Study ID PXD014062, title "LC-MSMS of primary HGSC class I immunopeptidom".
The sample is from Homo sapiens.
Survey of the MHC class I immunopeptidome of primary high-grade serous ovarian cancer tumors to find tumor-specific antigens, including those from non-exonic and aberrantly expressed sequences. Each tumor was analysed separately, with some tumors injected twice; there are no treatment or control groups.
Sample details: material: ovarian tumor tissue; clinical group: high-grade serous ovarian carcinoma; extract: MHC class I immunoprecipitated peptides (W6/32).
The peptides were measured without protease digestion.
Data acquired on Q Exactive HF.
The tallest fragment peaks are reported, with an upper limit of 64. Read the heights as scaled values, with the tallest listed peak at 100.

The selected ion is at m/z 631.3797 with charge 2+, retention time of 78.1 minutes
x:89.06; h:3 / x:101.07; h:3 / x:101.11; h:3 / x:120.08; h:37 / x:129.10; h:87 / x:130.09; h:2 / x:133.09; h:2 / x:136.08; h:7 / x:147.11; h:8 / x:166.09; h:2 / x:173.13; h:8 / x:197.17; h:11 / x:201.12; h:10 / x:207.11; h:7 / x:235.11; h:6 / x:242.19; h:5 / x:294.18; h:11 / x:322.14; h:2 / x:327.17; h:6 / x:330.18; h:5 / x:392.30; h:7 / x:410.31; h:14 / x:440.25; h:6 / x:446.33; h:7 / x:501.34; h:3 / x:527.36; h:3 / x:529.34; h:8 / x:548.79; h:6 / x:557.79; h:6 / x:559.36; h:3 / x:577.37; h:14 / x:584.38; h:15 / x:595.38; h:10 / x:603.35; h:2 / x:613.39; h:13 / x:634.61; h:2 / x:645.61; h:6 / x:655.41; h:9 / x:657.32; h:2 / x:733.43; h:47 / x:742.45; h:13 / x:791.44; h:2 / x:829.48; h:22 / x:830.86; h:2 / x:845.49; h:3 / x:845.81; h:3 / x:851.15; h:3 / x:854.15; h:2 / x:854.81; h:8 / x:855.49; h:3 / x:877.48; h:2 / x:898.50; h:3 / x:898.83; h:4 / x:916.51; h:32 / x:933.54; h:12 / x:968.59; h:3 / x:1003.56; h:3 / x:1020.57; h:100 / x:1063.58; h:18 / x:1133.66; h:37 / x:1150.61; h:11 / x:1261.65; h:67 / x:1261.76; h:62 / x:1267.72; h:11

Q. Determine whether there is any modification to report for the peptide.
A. No, nothing to report.

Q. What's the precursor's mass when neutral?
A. The value is 1260.745 Da, the product of (m/z − 1.00728) and 2.

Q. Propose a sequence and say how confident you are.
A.
1. KISSLPTQLFK [confident, 99%]

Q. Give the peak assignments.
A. 101.07 imm. Q | 101.11 a1+ | 120.08 imm. F | 129.10 y1-H2O+ | 130.09 y1-NH3+ | 147.11 y1+ | 242.19 b2+ | 294.18 y2+ | 327.17 int. PTQ | 440.25 int. LPTQ | 501.34 a5+ | 529.34 b5+ | 733.43 y6+ | 829.48 y7-NH3+ | 855.49 b8+ | 916.51 y8-NH3+ | 933.54 y8+ | 968.59 b9+ | 1020.57 y9+ | 1133.66 y10+ | 1261.76 precursor+

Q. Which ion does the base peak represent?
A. m/z 1020.57 = y9+; the last 9 residues (SSLPTQLFK), charge 1+.

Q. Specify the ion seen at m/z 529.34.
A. Identity of m/z 529.34: b5+ - the first 5 residues (KISSL), charge 1+.

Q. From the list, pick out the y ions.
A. y1, y2, y6, y8, y9 and y10.